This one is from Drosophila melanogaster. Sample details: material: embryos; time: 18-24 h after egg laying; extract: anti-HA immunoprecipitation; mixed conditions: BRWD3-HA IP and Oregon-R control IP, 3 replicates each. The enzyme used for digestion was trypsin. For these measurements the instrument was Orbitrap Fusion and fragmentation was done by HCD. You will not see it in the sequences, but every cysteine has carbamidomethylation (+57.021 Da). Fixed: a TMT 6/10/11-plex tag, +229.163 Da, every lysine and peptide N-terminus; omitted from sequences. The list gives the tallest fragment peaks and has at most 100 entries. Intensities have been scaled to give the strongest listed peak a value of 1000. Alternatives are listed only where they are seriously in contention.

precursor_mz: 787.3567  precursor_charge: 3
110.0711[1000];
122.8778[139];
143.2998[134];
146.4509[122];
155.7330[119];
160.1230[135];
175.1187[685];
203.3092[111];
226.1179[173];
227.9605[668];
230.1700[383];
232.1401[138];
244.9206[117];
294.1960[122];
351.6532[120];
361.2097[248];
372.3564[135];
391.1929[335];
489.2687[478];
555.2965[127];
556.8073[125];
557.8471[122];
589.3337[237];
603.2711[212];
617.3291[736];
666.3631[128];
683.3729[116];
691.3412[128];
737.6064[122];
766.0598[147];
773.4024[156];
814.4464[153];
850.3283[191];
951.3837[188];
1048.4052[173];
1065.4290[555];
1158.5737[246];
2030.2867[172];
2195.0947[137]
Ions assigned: 110.0711 (immonium H), 175.1187 (y1), 226.1179 (internal-QP), 230.1700 (whole tag), 361.2097 (b1), 391.1929 (y3), 489.2687 (b2), 589.3337 (a3), 603.2711 (y5), 617.3291 (b3), 850.3283 (y7), 951.3837 (y8), 1048.4052 (y9-NH3), 1065.4290 (y9), 1158.5737 (b9)
ID: MQQPQGTTGHNTCSPDTDR (confidence 0.99)
Theoretical neutral mass: 2359.0484 Da
Explained intensity: 61%
Backbone bonds with an ion: 10 of 18
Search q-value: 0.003
Observed mass: 2359.048 Da
Peptide ends: one end was not made by the enzyme